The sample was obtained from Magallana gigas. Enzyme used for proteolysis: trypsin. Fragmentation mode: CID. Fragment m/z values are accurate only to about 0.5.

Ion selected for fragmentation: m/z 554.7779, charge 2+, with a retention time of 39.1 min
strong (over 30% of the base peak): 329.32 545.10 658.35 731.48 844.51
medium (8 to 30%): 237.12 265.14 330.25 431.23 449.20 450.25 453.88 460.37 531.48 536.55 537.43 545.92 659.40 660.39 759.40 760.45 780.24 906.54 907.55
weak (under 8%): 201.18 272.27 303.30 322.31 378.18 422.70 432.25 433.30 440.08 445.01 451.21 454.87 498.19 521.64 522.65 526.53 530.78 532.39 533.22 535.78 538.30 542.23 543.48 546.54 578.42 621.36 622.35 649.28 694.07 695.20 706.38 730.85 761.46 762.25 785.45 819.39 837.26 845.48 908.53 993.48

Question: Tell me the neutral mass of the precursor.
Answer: In daltons, 1107.541, from (m/z − 1.00728) × 2.

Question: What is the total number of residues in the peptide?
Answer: 10 residues long.

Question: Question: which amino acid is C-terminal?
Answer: Arginine (R).

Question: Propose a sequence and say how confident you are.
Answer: TYIAEAMGPR, probability 0.99

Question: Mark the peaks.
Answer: 237.12: a2+, 265.14: b2+, 272.27: y2+, 329.32: y3+, 378.18: b3+, 431.23: b4-H2O+, 432.25: b4-H2O+ M+1, 449.20: b4+, 450.25: b4+ M+1, 460.37: y4+, 531.48: y5+, 532.39: y5+ M+1, 578.42: b5+, 649.28: b6+, 731.48: y7+, 780.24: b7+, 819.39: b8-H2O+, 844.51: y8+, 845.48: y8+ M+1, 906.54: a9+

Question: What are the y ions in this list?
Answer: y2, y3, y4, y5, y7 and y8.